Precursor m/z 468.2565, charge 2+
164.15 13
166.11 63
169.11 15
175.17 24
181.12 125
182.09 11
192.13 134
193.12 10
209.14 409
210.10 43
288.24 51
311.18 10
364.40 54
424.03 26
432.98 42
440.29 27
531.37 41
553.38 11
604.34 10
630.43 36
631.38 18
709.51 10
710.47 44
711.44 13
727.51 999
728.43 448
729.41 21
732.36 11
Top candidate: AHPVNELR
Conf.: confident
Lower-ranked matches: nothing close
Modified residues: none
Theoretical neutral mass: 934.4985 Da
Share of listed intensity explained: 86%
Bond coverage: 4 of 7
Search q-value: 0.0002
Precursor neutral mass: 934.498 Da
Residues the ladder does not order: P3-V4, N5-L7
Explained peaks: 175.17 y1, 531.37 y4, 727.51 y6, 364.40 y6++, 432.98 y7++, 209.14 b2, 710.47 y6-NH3, 192.13 b2-NH3, 181.12 a2, 711.44 y6-NH3 isotope, 728.43 y6 isotope

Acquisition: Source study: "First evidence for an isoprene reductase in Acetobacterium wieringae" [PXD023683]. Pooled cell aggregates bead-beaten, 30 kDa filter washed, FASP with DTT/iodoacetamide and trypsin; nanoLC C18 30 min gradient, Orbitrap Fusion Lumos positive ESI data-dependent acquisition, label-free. The sample: organism: enrichment culture (Acetobacterium wieringae and Comamonas sp.); material: cells; medium: H2/bicarbonate minimal medium; treatment: isoprene; time: 10 days. The protein sample was treated with trypsin for digestion. Peptides were fragmented with HCD and the spectra were recorded on Orbitrap Fusion Lumos. The fragment scans are low resolution (about ±0.5 m/z).